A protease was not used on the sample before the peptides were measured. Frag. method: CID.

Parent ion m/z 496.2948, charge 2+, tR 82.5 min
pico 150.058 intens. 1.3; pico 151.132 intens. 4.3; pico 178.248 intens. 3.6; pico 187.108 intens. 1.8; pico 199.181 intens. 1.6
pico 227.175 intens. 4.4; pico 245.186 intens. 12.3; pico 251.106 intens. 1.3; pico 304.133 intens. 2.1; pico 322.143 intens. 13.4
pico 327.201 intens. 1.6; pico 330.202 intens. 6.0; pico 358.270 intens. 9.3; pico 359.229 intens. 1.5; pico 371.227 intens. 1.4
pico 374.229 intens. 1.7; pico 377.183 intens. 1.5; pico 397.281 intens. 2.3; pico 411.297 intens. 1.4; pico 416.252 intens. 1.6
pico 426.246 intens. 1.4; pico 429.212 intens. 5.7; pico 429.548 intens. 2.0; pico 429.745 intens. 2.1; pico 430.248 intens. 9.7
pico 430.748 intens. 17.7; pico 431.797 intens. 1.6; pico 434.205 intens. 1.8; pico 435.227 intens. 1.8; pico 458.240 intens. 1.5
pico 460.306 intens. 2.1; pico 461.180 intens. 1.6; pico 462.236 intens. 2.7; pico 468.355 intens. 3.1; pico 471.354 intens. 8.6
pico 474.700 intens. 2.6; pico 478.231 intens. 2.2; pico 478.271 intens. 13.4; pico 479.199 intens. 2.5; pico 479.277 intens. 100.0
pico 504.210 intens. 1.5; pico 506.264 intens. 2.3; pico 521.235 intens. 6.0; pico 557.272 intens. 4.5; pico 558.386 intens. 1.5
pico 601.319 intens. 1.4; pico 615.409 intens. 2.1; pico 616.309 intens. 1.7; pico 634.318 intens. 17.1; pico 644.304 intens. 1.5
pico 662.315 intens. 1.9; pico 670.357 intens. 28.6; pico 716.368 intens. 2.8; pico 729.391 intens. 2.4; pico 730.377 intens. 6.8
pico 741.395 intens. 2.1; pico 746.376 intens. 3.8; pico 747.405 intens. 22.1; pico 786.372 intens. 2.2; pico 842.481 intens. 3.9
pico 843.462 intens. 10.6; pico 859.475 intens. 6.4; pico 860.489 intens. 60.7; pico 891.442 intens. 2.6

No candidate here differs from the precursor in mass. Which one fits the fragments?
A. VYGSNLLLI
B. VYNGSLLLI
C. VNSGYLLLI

B, sequence VYNGSLLLI.

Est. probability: 99%
What each peak is:
245.186,y2
358.270,y3
471.354,y4
558.386,y5
615.409,y6
377.183,b3
434.205,b4
521.235,b5
634.318,b6
747.405,b7
860.489,b8
227.175,y2-H2O
504.210,b5-NH3
616.309,b6-H2O
729.391,b7-H2O
730.377,b7-NH3
842.481,b8-H2O
843.462,b8-NH3
371.227,internal GSLL